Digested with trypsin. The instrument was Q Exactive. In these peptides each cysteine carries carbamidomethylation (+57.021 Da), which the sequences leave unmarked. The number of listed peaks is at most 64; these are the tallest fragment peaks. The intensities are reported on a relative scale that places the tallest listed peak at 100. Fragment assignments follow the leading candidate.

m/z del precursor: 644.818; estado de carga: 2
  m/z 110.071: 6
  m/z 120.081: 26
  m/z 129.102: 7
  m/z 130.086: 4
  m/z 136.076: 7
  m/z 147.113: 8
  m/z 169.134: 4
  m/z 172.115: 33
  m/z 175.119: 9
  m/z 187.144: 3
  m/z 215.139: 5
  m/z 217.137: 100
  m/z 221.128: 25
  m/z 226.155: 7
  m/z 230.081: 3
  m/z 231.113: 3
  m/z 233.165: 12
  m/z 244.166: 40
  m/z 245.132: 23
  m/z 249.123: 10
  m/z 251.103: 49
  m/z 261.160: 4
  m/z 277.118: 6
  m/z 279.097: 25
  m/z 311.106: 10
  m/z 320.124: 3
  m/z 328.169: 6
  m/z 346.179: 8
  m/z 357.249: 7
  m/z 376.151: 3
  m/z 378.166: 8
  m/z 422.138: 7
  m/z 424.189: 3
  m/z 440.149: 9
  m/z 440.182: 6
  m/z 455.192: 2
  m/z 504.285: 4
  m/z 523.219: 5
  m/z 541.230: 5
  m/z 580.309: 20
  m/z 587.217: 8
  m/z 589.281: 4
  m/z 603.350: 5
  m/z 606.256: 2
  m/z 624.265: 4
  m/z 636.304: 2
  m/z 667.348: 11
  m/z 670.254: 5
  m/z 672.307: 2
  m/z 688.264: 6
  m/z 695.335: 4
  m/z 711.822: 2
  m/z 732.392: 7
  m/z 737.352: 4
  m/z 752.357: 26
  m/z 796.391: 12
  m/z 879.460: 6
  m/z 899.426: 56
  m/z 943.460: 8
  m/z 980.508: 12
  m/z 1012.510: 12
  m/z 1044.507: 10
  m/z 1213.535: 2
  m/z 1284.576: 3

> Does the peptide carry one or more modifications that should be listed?
Yes. Modification list: oxidation on M7.

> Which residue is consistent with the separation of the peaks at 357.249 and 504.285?
The gap equals 147.036 and corresponds to methionine (M) with oxidation, which has a residue mass of 147.035.

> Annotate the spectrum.
y1 +K (147.113); y2 +P (244.166); y3 +I (357.249); y4 +M[Oxidation] (504.285); y5 +Y (667.348); y6 +E (796.391); y7 +F (943.460); y8 +T (1044.507); b2 +ML (245.132); b3 +T (346.179); y1-18 (129.102); y1-17 (130.086); y2-18 (226.155); y5-64 (603.350); y6-64 (732.392); y7-64 (879.460); y8-64 (980.508); b3-18 (328.169); a2 (217.137); parent-17^2 (636.304); int(TFE) (378.166); int(EYM[Oxidation]-18) (422.138); int(YM[Oxidation]I) (424.189); int(EYM[Oxidation]) (440.149); int(FEY) (440.182); int(TFEY) (541.230); int(FEYM[Oxidation]) (587.217); imm. F (120.081); imm. Y (136.076)

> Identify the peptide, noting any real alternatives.
MLTFEYM[Oxidation]IPK (confidence 99%)
Probably mixed in: DYIFGDYIER (2+), giving y1 (175.119); b2 (279.097); y4 (580.309); y5 (695.335); y6 (752.357); y7 (899.426); y8 (1012.510)